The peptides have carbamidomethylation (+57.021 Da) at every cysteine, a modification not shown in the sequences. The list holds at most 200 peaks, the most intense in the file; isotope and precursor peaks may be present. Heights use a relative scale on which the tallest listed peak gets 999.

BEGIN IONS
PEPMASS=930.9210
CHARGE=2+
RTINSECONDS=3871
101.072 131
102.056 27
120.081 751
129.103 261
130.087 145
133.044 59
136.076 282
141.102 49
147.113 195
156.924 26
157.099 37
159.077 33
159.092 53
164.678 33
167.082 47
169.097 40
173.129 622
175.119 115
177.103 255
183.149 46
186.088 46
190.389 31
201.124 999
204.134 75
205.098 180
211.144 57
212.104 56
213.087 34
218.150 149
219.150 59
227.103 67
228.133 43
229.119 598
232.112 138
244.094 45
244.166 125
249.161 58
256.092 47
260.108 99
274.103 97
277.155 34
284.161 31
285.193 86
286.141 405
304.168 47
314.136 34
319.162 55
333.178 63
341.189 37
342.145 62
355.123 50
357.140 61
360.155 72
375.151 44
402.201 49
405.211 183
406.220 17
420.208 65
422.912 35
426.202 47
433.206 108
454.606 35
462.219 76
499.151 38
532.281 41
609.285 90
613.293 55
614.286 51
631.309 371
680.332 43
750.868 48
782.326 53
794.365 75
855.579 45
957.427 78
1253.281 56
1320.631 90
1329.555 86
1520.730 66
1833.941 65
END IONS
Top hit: DIGFVEDQYNAFEDAK
ID confidence: 99%
Modifications: none; Chemical formula: C83H117N19O30; Matched intensity: 58%; Bonds covered: 12 of 15; From protein: Methyl-accepting chemotaxis protein (HMPREF9195_02195, A0AA87NPN1); Location: 214-229; Neutral mass: 1859.827 Da; Order not fixed by the main ion series: D1-I2, E6-Q8
Matched peaks: 147.11 = y1 | 218.15 = y2 | 333.18 = y3 | 462.22 = y4 | 609.29 = y5 | 680.33 = y6 | 794.37 = y7 | 957.43 = y8 | 1329.56 = y11 | 229.12 = b2 | 286.14 = b3 | 433.21 = b4 | 532.28 = b5 | 129.10 = y1-H2O | 130.09 = y1-NH3 | 201.12 = a2 | 405.21 = a4 | 177.10 = int. GF-CO | 186.09 = int. NA | 205.10 = int. GF | 244.09 = int. DQ | 304.17 = int. GFV | 101.07 = Imm-Q | 102.06 = Imm-E | 120.08 = Imm-F | 136.08 = Imm-Y

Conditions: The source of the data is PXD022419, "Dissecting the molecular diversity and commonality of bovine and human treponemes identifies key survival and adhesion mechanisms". Conditions of this sample: material: cell pellet. Proteins were proteolysed with trypsin. Instrument of acquisition: Q Exactive.